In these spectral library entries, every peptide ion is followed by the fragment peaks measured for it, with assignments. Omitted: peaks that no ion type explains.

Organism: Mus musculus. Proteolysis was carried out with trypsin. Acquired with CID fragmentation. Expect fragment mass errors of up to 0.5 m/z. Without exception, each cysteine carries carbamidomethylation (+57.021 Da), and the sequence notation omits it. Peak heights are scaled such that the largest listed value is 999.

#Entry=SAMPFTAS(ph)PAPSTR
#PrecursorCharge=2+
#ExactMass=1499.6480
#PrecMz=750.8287
1211.64 112 <y11>
967.45 36 <y9>
943.64 52 <b10-H3PO4>
866.62 54 <y8>
796.62 43 <y7 iso1>
795.46 82 <y7>
775.50 44 <b8-H3PO4>
741.74 106 <prec-H2O++>
707.56 47 <y13++>
706.22 64 <b7>
702.13 382 <prec-H3PO4++>
697.57 38 <y7-H3PO4>
672.06 219 <y12++>
635.52 34 <b6>
628.40 79 <y6>
623.01 36 <y12-H3PO4++>
606.49 999 <y11++>
557.56 223 <y11-H3PO4++>
460.26 126 <y4>
How sure: near certain, 99%

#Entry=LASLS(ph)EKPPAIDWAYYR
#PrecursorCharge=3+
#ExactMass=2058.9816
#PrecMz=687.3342
938.65 370 <y15++>
889.71 264 <y15-H3PO4++>
874.67 86 <y6 iso1>
873.47 159 <y6>
838.55 256 <y13++>
758.48 172 <y5>
731.63 89 <b14-H3PO4++>
654.89 999 <prec-H3PO4+++>
652.20 185 <b12++>
626.34 341 <y10++ or y15+++>
573.31 75 <y4 iso1>
572.37 211 <y4>
545.54 127 <b11-H3PO4++>
501.33 247 <y3>
How sure: near certain, 98%